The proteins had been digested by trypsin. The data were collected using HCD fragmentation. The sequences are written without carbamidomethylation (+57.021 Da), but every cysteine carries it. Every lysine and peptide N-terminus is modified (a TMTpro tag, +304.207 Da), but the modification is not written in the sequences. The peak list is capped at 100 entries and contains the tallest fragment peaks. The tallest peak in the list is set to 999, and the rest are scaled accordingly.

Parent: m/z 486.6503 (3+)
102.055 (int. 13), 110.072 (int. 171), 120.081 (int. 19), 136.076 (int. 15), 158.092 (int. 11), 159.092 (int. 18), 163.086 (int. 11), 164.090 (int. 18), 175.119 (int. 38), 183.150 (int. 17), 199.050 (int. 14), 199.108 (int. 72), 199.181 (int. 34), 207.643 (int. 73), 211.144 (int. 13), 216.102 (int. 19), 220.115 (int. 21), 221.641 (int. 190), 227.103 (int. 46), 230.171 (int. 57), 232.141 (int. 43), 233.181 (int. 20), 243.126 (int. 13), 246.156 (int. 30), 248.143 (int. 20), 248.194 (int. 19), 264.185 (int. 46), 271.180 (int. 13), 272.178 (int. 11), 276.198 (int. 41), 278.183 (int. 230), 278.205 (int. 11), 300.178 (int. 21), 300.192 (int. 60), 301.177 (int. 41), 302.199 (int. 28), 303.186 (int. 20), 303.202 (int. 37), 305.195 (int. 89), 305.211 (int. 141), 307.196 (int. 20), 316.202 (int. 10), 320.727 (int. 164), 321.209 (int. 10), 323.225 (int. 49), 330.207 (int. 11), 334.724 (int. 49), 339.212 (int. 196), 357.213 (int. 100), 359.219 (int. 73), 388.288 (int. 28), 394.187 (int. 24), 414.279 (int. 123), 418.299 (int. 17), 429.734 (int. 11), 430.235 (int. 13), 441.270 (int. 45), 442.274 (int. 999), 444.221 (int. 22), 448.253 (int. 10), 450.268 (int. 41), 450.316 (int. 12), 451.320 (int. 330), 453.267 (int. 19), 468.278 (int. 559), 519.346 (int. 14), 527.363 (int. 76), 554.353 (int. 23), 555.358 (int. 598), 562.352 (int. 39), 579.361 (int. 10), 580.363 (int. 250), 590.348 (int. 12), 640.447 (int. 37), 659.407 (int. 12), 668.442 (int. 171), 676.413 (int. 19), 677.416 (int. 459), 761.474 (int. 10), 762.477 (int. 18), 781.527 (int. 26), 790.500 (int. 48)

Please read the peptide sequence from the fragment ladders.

Neutral mass 1456.929 Da (precursor m/z 486.6503, 3+).

Here is the y series, read from the C-terminus and starting from water plus a proton (19.018):
y1 451.320: +432.302 = K(+304.21)
y2 580.363: +129.043 = E
y3 677.416: +97.053 = P
y4 790.500: +113.084 = L/I
From the last y ion to the intact peptide (MH+): 667.44 = a gap that this step does not resolve

From the N-terminus, the b series, with one proton (1.007) as its origin:
b1 442.274: +441.267 = H with the terminal +304.21
b2 555.358: +113.084 = L/I
b3 668.442: +113.084 = L/I
b4 781.527: +113.085 = L/I
How far from the last b ion to MH+ minus water? 658.40 = a gap that this step does not resolve

The peptide that matches is HLILPEK, with a calculated mass of 1456.926 Da. The mass differences alone cannot distinguish L from I.

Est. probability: 99%
Fragment ions:
- 442.274: b1
- 555.358: b2
- 677.416: y3
- 451.320: y1
- 580.363: y2
- 278.183: b2 2+
- 339.212: y3 2+
- 221.641: b1 2+
- 110.072: imm(H)
- 668.442: b3
- 414.279: a1
- 527.363: a2
- 199.108: internal PE-CO
- 334.724: b3 2+
- 790.500: y4
- 227.103: internal PE
- 562.352: y2-H2O
- 640.447: a3
- 781.527: b4
- 183.150: internal LP-CO
- 102.055: imm(E)
- 211.144: internal LP
- 659.407: y3-H2O
- 330.207: y3-H2O 2+